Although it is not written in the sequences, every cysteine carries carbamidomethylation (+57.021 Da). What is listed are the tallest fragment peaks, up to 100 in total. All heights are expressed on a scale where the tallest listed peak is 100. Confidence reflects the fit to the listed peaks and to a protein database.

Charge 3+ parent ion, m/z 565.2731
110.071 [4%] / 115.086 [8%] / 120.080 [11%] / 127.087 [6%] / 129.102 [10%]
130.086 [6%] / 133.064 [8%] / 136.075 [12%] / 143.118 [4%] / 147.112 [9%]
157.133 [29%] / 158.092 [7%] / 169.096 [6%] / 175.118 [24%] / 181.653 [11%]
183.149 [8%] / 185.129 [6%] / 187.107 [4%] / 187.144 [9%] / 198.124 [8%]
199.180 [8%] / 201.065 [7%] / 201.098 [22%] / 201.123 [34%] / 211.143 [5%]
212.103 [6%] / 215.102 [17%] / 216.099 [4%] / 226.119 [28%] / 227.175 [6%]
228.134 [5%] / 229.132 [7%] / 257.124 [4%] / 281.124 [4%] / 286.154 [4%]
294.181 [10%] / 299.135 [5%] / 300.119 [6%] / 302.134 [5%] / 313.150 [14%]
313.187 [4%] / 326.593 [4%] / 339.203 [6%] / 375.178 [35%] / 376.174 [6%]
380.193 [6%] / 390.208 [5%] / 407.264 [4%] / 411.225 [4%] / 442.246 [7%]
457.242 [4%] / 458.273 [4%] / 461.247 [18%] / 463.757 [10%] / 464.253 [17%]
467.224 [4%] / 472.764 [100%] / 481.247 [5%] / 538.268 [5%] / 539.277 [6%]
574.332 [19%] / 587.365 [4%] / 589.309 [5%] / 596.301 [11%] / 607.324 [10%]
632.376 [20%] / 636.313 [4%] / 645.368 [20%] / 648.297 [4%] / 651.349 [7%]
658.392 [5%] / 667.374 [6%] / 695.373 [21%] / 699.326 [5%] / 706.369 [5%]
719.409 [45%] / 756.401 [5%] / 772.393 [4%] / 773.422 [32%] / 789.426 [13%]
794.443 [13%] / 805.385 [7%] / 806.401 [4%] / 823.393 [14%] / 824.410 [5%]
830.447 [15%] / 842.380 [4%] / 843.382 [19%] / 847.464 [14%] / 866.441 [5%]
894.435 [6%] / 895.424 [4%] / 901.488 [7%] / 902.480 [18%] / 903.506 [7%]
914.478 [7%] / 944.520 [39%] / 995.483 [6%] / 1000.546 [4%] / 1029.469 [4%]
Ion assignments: 175.118 y1, 607.324 y4, 823.393 y6, 894.435 y7, 995.483 y8, 215.102 b2, 302.134 b3, 699.326 b8, 158.092 y1-NH3, 375.178 y2-H2O, 589.309 y4-H2O, 805.385 y6-H2O, 187.107 a2
Proposed sequence: VDSPGGSVTASETIW(+31.99)R (confidence 40%)
Observed mass: 1692.797 Da

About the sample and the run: Species sampled: Mycobacterium tuberculosis H37Rv. Cultures induced with anhydrotetracycline 36 h, labelled with azidohomoalanine 12 h; newly synthesized proteins captured on alkyne click-chemistry resin, on-column trypsin digestion; label-free LC-MS/MS on Orbitrap Eclipse. Proteins were cut into peptides with trypsin. Spectrometer: Orbitrap Eclipse.